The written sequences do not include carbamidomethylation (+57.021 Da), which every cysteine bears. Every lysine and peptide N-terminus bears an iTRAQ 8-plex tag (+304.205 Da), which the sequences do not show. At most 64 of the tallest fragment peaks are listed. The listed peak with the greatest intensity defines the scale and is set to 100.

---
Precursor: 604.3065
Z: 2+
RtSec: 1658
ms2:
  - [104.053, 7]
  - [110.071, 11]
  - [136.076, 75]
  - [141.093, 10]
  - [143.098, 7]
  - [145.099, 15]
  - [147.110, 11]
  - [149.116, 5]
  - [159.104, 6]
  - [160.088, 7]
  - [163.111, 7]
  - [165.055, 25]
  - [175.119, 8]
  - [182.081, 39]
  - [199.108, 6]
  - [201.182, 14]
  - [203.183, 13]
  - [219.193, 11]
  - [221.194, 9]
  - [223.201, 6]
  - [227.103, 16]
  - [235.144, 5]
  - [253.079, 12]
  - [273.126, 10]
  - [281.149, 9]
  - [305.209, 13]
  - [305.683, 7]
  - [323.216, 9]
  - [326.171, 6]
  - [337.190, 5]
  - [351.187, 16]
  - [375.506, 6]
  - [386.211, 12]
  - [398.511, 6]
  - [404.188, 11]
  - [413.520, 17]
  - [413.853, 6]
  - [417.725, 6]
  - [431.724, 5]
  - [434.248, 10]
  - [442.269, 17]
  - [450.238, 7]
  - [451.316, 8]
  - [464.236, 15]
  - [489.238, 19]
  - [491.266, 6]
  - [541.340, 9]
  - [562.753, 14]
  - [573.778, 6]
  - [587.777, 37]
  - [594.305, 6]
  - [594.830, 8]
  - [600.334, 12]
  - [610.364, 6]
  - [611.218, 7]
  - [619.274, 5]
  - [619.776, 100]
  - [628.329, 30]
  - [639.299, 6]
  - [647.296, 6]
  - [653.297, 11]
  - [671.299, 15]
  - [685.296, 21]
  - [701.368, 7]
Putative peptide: HVCPEVY
Match probability: 0.95
Precursor mass error: -2.1 ppm
Explained intensity: 24%
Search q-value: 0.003
Termini: one end was not made by the enzyme
Residues the ladder does not order: P4-E5
Peaks accounted for: {"imm Y": 136.076, "y1+": 182.081, "y4-H2O+": 489.238, "b1+": 442.269, "b5++": 464.236, "imm H": 110.071, "y2+": 281.149, "b2+": 541.340, "b3+": 701.368, "int. PEV": 326.171}

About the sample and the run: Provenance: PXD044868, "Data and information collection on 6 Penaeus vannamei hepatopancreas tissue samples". Material from Penaeus vannamei was analysed. Sample conditions: material: hepatopancreas; treatment: white spot syndrome virus infection; time: 12 h post infection. enzyme=trypsin. Instrument = Q Exactive HF.